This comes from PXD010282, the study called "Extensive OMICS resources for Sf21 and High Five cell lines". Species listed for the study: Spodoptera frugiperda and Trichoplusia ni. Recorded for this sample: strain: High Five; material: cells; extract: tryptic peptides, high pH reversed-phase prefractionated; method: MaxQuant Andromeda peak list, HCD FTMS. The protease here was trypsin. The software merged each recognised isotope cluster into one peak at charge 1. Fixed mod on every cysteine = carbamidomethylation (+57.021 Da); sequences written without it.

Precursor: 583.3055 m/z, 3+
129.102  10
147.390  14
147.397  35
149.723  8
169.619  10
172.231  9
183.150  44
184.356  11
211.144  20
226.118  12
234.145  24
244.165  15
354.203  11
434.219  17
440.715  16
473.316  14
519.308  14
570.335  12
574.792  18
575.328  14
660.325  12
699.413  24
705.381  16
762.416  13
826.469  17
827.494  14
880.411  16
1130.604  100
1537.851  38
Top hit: AGPHAPSPPQTHAPQVR
Certainty: 0.90
Modifications: none; Molecular formula: C76H118N26O22; Calculated monoisotopic mass: 1746.8914 Da; Precursor mass error: +1.9 ppm; Bond coverage: 4 of 16; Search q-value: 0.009; Protein match: Protein CASC3 (LOC113494111, A0A7E5VIH8); Observed mass: 1746.895 Da
Fragment assignments:
129.102  10 n/a
147.390  14 n/a
147.397  35 n/a
149.723  8 n/a
169.619  10 n/a
172.231  9 n/a
183.150  44 n/a
184.356  11 n/a
211.144  20 n/a
226.118  12 b3
234.145  24 n/a
244.165  15 n/a
354.203  11 y6^2
434.219  17 n/a
440.715  16 n/a
473.316  14 n/a
519.308  14 n/a
570.335  12 y5
574.792  18 n/a
575.328  14 n/a
660.325  12 n/a
699.413  24 n/a
705.381  16 n/a
762.416  13 n/a
826.469  17 n/a
827.494  14 n/a
880.411  16 n/a
1130.604  100 y10
1537.851  38 n/a